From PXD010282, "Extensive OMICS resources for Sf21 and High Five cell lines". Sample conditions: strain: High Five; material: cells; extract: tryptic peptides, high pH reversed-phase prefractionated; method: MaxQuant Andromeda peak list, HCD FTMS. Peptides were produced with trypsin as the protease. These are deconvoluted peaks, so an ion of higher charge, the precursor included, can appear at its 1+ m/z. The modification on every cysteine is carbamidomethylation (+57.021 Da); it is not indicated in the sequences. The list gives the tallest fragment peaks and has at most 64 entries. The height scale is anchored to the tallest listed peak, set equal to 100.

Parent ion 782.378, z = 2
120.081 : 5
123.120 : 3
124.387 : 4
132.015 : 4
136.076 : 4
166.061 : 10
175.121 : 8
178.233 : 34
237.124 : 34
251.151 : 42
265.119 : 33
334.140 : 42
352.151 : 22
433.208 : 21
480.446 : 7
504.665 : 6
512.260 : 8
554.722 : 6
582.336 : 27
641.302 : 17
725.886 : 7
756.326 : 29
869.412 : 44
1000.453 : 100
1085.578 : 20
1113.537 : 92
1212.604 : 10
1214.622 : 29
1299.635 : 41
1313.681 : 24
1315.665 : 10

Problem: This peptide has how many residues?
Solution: The peptide has 13 residues.

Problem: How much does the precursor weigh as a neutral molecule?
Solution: 1562.741 Da; that is (m/z − 1.00728) times 2.

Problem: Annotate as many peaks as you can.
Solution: 136.076 [imm. Y], 175.121 [y1+], 237.124 [a2+], 265.119 [b2+], 334.140 [b3-H2O+], 352.151 [b3+], 433.208 [b4-H2O+], 512.260 [y4+], 641.302 [y5+], 756.326 [y6+], 869.412 [y7+], 1000.453 [y8+], 1113.537 [y9+], 1212.604 [y10+], 1299.635 [y11+]

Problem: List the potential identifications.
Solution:
1. TYSVIMLDEAHER | near certain, 99%

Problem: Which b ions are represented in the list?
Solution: b2 and b3.

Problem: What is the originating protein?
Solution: SFRICE_000837 (SFRICE_000837, A0A2H1VKX4, Spodoptera frugiperda), residues 719 to 731 (not unique: other genes encoding it, 2).

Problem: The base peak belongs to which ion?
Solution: Peak m/z 1000.453 -> y8+: the last 8 residues (MLDEAHER), charge 1+.

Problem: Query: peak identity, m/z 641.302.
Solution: For m/z 641.302, the assignment is y5+: the last 5 residues (EAHER), charge 1+.